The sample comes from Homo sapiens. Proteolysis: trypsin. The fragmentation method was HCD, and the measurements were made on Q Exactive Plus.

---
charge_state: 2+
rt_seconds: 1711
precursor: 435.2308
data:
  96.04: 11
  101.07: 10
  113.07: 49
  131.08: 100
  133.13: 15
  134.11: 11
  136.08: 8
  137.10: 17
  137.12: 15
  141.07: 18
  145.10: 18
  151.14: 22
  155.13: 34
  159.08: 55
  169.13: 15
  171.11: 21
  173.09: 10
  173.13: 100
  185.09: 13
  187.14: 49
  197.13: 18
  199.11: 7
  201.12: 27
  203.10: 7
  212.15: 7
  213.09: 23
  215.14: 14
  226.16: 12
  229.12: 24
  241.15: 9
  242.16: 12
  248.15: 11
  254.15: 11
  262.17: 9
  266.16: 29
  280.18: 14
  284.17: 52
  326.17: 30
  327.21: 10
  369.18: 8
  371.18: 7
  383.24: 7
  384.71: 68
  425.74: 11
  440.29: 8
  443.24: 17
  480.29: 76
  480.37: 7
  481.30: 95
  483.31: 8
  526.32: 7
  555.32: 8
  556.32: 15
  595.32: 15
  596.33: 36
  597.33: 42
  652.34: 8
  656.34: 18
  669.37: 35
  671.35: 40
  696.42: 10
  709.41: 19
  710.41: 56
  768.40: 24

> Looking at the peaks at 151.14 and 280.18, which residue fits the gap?
The match is glutamate (E): gap 129.04, residue mass 129.04.

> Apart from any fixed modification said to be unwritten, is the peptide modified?
Yes, the peptide is modified: a SILAC label on K7.

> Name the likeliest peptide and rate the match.
TPDLYEK[+4.0251]
P(correct): 99%

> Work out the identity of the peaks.
133.13 y(1)-H2O | 134.11 y(1)-NH3 | 136.08 immonium Y | 151.14 y(1) | 171.11 a(2) | 199.11 b(2) | 262.17 y(2)-H2O | 280.18 y(2) | 384.71 y(6)^2 | 443.24 y(3) | 556.32 y(4) | 671.35 y(5) | 768.40 y(6)